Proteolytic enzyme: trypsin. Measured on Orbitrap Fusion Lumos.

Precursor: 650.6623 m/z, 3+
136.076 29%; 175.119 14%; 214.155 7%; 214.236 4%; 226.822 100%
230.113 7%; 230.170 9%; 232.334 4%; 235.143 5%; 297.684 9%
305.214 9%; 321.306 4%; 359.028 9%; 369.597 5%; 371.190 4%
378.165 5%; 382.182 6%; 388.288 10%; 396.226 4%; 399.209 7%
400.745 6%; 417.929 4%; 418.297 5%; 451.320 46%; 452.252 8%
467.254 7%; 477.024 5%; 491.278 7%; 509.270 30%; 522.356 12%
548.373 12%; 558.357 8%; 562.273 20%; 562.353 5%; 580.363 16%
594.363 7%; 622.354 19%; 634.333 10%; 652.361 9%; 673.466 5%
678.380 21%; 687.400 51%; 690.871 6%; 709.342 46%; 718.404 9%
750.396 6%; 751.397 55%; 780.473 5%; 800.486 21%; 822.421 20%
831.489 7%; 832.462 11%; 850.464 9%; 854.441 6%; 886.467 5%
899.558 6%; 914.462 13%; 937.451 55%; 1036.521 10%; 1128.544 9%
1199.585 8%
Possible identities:
- (+304.21)-M(+15.99)GLEYVDIFYSHR 0.99
Modified residues: a TMTpro tag on the N-terminus and oxidation on M1
Formula: C83[13C]7H133N19[15N]2O25S
Theoretical neutral mass: 1948.9678 Da
Matched intensity: 50%
Neutral mass: 1948.965 Da
Peak annotations: 136.076: immonium Y | 175.119: y1 | 305.214: tag ion | 378.165: int(YVD) | 382.182: y3-NH3 | 399.209: y3 | 452.252: b1 | 509.270: b2 | 558.357: b3-CH4SO | 562.273: y4 | 594.363: a3 | 622.354: b3 | 687.400: b4-CH4SO | 709.342: y5 | 751.397: b4 | 822.421: y6 | 850.464: b5-CH4SO | 886.467: a5 | 914.462: b5 | 937.451: y7 | 1036.521: y8 | 1199.585: y9